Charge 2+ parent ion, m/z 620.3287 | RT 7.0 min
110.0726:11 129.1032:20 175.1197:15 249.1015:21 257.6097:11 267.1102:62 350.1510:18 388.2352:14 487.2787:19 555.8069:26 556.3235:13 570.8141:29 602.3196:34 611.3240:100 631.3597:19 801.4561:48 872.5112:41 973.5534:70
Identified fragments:
prec-H2O^2+ 611.32
y9 973.55
b2 267.11
y7 801.46
y8 872.51
y10^2+ 555.81
b2-H2O 249.10
y9^2+ 487.28
y5 631.36
b3-H2O 350.15
y1 175.12
y3 388.24
immonium H 110.07
Shortlist:
1) EHTAGIKDNVR (confidence 99%)
Elemental formula: C51H86N18O18 | Monoisotopic mass: 1238.6367 Da | Explained intensity: 81% | Bonds covered: 7 of 10 | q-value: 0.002 | From protein: Tryptophan--tRNA ligase (SAMN02745219_01995, A0A1M6HEV4) | Neutral mass: 1238.643 Da | Order taken from the database: G5-I6, K7-D8, N9-V10

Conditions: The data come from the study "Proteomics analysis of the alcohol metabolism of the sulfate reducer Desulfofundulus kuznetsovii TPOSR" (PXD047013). The analysed material came from Desulfofundulus sp. TPOSR. Conditions of this sample: strain: TPOSR (DSM 110707); genome: GCF_011393055.1; material: cells; time: mid-exponential phase. The digest was prepared with trypsin. The spectra come from Orbitrap Exploris 480, and fragmentation was by HCD.